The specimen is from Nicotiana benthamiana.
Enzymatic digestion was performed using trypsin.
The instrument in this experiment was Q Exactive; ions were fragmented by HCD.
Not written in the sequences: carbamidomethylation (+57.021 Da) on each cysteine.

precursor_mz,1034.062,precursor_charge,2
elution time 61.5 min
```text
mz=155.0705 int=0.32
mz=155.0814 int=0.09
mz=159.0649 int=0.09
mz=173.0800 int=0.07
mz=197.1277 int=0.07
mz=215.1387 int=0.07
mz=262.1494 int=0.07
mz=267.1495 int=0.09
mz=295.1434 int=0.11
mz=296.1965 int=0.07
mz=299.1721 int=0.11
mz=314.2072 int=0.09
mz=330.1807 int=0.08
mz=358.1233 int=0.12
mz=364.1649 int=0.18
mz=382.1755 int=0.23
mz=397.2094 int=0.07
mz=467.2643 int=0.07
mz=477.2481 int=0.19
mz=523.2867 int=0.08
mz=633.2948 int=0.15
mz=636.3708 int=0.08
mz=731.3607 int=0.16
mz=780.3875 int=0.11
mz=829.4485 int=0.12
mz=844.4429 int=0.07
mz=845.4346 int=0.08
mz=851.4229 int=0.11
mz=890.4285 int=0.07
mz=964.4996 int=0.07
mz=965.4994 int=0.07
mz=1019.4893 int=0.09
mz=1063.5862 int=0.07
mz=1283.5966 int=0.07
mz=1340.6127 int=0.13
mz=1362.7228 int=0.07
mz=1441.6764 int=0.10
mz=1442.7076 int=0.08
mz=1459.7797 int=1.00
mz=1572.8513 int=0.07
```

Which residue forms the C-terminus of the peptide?
K, lysine.

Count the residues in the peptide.
Peptide length = 19 residues.

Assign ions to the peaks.
y7 780.3875 | y8 +A 851.4229 | y9 +L 964.4996 | y13 1362.7228 | y14 +P 1459.7797 | y15 +L 1572.8513 | b2 +FF 295.1434 | b3 +S 382.1755 | y10-H2O²⁺ 523.2867 | b3-H2O 364.1649 | b4-H2O 477.2481 | a2 267.1495 | int. PG 155.0814 | int. SLL-H2O 296.1965 | int. SLL 314.2072 | int. LPGE 397.2094 | y9 M+1 965.4994

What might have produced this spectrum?
- FFSLLPGEIVLASLDGFNK, firm

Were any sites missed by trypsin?
Zero missed sites.

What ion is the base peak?
m/z 1459.7797 represents y14, namely the last 14 residues (PGEIVLASLDGFNK), charge 1+.

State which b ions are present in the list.
b2 and b3.

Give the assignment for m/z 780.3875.
m/z 780.3875 is identified as y7, representing the last 7 residues (SLDGFNK), charge 1+.